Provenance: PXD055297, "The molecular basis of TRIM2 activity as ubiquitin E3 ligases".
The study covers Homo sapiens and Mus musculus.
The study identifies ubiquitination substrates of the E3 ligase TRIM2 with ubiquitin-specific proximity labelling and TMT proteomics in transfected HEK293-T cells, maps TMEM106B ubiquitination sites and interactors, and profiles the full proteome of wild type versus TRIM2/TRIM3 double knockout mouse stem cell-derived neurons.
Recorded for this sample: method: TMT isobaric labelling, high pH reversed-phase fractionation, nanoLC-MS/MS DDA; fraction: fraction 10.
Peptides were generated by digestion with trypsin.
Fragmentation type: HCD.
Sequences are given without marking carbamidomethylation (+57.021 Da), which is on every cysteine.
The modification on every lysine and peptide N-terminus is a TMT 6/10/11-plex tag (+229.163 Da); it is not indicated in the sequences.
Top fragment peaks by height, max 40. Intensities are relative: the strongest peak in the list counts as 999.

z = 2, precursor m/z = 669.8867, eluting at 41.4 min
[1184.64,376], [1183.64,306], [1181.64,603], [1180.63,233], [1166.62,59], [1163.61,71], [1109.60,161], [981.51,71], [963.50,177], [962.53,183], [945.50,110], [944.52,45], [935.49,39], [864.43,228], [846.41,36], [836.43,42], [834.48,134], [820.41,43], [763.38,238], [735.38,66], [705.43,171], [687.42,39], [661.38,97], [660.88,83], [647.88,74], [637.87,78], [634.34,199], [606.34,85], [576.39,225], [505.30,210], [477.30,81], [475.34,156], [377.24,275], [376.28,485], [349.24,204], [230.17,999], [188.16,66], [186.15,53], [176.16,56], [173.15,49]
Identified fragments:
mz,ion
376.28,y1 +K
475.34,y2 +V
576.39,y3 +T
705.43,y4 +E
834.48,y5 +E
962.53,y6 +Q
377.24,b1 +F
505.30,b2 +Q
634.34,b3 +E
763.38,b4 +E
864.43,b5 +T
963.50,b6 +V
687.42,y4-H2O
944.52,y6-H2O
846.41,b5-H2O
349.24,a1
477.30,a2
606.34,a3
735.38,a4
660.88,prec-H2O²⁺
661.38,prec-NH3²⁺
230.17,tag ion
Ranked matches:
- FQEETVK, probability 0.99
Mods: only the fixed ones | Theoretical neutral mass: 1337.7597 Da | Precursor mass error: -0.6 ppm | Precursor neutral mass: 1337.759 Da